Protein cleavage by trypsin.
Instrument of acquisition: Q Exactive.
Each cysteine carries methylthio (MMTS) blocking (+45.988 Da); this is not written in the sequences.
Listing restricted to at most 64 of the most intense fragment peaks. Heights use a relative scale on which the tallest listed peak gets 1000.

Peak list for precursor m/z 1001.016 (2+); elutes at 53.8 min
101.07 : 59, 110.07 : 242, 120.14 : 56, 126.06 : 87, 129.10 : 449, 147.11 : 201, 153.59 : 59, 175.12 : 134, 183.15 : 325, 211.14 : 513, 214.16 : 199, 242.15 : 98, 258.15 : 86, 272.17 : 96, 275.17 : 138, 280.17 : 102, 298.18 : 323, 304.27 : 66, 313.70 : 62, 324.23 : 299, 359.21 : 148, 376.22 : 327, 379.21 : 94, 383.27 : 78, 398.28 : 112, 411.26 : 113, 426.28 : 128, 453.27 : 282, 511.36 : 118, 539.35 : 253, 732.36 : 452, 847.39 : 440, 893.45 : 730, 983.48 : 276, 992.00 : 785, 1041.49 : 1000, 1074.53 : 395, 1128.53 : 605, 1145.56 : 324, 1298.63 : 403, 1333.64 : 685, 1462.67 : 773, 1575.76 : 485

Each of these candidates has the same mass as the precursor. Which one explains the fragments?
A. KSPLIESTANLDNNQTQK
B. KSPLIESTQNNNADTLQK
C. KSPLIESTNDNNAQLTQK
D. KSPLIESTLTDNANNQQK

A = KSPLIESTANLDNNQTQK.

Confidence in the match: 0.99
Assignments:
mz,ion
101.07,imm. Q
129.10,y1-H2O
147.11,y1
183.15,int PL-CO
211.14,int PL
258.15,y2-NH3
275.17,y2
280.17,int SPL-H2O
298.18,int SPL
324.23,int PLI
376.22,y3
398.28,a4
411.26,int SPLI
426.28,b4
511.36,a5
539.35,b5
732.36,y6
847.39,y7
893.45,y16 2+
992.00,parent-H2O 2+
1074.53,y9
1128.53,y10-NH3
1145.56,y10
1333.64,y12
1462.67,y13
1575.76,y14